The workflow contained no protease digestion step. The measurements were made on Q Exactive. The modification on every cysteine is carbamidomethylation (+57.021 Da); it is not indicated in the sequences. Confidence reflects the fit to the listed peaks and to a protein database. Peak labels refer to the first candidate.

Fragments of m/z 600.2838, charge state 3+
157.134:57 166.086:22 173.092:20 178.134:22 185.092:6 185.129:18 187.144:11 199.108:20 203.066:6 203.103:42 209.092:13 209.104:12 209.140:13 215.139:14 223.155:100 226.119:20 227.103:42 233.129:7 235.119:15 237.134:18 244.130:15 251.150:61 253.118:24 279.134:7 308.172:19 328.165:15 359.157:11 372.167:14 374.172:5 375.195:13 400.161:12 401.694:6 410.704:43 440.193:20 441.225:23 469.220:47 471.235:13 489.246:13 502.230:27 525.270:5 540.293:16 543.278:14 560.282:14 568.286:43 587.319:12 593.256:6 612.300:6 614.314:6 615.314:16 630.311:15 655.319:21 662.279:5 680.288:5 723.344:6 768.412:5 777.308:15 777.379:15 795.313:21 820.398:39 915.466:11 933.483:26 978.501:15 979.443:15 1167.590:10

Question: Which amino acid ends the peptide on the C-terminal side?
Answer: Residue: phenylalanine (F).

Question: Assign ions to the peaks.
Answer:
* 157.134 = a2+
* 469.220 = internal-PYAH
* 568.286 = internal-PYAHV
* 410.704 = y7++
* 820.398 = y7+
* 253.118 = y2+
* 166.086 = y1+
* 655.319 = internal-PYAHVS
* 308.172 = internal-AHV
* 185.129 = b2+
* 979.443 = b9+
* 630.311 = b6+
* 777.379 = b7+
* 543.278 = b5+
* 372.167 = internal-YAH
* 560.282 = y5+
* 471.235 = y4-H2O+
* 489.246 = y4+
* 359.157 = internal-DKD
* 401.694 = y7-H2O++
* 723.344 = y6+
* 612.300 = b6-H2O+
* 525.270 = b5-H2O+

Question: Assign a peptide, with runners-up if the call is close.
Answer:
* ALDKDSFSDPYAHVSF	confident

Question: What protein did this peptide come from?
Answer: Myoferlin (Myof, Q69ZN7, Mus musculus), residues 1140 to 1155.

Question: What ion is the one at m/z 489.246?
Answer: Ion y4+ is the peak at m/z 489.246: the last 4 residues (HVSF), charge 1+.